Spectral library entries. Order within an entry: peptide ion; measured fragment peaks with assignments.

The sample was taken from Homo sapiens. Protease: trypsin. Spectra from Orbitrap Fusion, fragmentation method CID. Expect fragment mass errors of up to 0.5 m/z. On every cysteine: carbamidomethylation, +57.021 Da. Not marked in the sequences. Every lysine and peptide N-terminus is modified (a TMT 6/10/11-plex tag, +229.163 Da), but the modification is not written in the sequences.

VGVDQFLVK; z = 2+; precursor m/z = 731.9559
230.2 (13.9)
376.4 (58.0) = y1
386.3 (13.6) = b2
433.4 (14.5)
475.3 (19.1) = y2
485.4 (17.3) = b3
489.4 (14.7)
500.1 (31.6)
588.5 (18.9) = y3
593.2 (19.7)
598.4 (30.7)
600.3 (100.0) = b4
619.7 (21.0)
653.0 (21.7)
697.1 (13.8)
700.1 (35.4)
704.3 (19.0)
706.5 (28.9)
710.3 (17.0) = b5-H2O
711.2 (22.0)
714.2 (31.6)
719.9 (32.3)
723.0 (38.5) = p-H2O++
771.8 (15.5)
778.0 (22.5)
787.1 (15.0)
831.4 (29.8)
846.4 (19.6)
863.6 (67.0) = y5
875.4 (18.3) = b6
961.2 (14.6)
978.6 (60.3) = y6
988.4 (24.3) = b7
1087.4 (30.9) = b8
1134.5 (28.9) = y8
1289.4 (15.2)
1304.5 (16.4)
1305.5 (35.9)
1306.5 (20.5)
1307.6 (15.1)
P(correct): 0.99